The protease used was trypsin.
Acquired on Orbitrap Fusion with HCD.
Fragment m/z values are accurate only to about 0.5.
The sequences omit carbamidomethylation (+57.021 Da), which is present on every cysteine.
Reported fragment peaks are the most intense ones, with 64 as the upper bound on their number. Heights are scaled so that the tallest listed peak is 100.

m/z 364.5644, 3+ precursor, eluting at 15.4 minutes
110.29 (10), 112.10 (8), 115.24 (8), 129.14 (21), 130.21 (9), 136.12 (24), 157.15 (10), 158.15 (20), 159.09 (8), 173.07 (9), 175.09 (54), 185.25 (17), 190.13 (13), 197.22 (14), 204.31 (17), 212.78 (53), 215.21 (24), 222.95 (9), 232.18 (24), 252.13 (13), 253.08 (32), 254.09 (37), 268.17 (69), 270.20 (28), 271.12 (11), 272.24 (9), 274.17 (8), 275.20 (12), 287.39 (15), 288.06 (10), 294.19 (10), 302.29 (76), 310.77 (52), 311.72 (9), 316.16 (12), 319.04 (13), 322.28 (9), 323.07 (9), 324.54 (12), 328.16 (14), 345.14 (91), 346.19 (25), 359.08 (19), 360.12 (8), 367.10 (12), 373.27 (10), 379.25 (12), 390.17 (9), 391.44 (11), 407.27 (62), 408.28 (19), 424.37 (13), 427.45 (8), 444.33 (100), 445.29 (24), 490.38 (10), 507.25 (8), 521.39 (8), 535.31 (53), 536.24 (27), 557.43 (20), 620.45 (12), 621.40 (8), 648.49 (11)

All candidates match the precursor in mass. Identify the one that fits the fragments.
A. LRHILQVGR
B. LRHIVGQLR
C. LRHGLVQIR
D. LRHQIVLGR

D, which is LRHQIVLGR. Ion types: b and y; matched: 5 for A, 5 for B, 6 for C and 14 for D.

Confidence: 99%
Assignments: y4+ (444.33), y3+ (345.14), b4++ (268.17), b3+ (407.27), y1+ (175.09), b4+ (535.31), b2+ (270.20), y4+ iso1 (445.29), y2+ (232.18), y5+ (557.43), y1-NH3+ (158.15), b3+ iso1 (408.28), b3++ (204.31), y3-NH3+ (328.16), a3+ (379.25), b5+ (648.49), y1-H2O+ (157.15), y4++ (222.95)